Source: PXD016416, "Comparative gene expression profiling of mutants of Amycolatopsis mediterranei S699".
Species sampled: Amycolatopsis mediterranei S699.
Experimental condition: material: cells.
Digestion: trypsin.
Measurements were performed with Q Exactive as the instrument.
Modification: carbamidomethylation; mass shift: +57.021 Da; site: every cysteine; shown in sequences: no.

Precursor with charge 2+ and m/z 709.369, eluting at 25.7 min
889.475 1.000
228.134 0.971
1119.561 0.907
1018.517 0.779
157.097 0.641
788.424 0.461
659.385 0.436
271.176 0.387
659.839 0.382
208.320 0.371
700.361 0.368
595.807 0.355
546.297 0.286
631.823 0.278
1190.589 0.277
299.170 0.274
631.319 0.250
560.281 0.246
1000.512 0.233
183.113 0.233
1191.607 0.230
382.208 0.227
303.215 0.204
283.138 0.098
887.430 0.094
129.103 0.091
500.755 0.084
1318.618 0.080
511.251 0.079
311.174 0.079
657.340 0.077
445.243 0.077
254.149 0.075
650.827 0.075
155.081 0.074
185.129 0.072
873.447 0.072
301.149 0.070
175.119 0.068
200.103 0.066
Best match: VGAATETELNERK
Chance of being right: 99%
Other contenders: none
Chemical formula: C58H100N18O23; Monoisotopic mass: 1416.7209 Da; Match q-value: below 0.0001; Protein match: Chaperonin GroEL (groEL, A0A9R0U687); Position in protein: 379-391; Organism: Amycolatopsis mediterranei; Residues the ladder does not order: N10-E11, R12-K13
Fragment ions: 129.103 is a2 | 157.097 is b2 | 200.103 is int(GAA) | 228.134 is b3 | 271.176 is a4 | 299.170 is b4 | 301.149 is int(GAAT) | 303.215 is y2 | 382.208 is b5-H2O | 445.243 is y7++ | 500.755 is y8-H2O++ | 511.251 is b6-H2O | 546.297 is y4 | 560.281 is y9++ | 595.807 is y10++ | 631.319 is y11++ | 631.823 is y11++ M+1 | 650.827 is y12-H2O++ | 659.385 is y5 | 659.839 is y12++ | 700.361 is prec-H2O++ | 788.424 is y6 | 889.475 is y7 | 1000.512 is y8-H2O | 1018.517 is y8 | 1119.561 is y9 | 1190.589 is y10